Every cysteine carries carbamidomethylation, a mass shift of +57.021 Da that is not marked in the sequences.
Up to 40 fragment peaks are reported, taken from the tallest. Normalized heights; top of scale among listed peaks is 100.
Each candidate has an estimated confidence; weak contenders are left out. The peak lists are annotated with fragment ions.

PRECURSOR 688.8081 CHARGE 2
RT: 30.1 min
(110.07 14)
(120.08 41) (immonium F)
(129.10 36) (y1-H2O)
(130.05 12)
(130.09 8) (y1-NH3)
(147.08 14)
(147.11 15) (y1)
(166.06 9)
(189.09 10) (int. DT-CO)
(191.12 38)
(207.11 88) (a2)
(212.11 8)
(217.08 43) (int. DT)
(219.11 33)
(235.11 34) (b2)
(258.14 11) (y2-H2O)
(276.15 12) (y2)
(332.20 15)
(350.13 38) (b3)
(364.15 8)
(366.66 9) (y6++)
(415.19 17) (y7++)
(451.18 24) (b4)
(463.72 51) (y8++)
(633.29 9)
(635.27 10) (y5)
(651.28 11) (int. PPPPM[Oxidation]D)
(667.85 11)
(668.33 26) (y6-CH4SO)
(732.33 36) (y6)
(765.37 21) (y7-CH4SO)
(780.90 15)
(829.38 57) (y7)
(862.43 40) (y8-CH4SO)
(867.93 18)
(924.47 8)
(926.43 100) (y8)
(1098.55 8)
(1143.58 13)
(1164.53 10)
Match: SFDTPPPPM[Oxidation]DEK
Probability: 0.99
Competing matches: none
Modifications: oxidation on M9
Precursor error: +3.7 ppm
Bond coverage: 8 of 11
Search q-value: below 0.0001
Protein: Phosphoglycerate mutase 2 (Pgam2, O70250)
Position in protein: 118-129
Protein's organism: Mus musculus
Order not shown by the fragments: S1-F2, P8-D10

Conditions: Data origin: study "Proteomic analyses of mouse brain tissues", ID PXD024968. Species of origin: Mus musculus. Protease: trypsin. The instrument was Q Exactive HF, and the fragmentation method was HCD.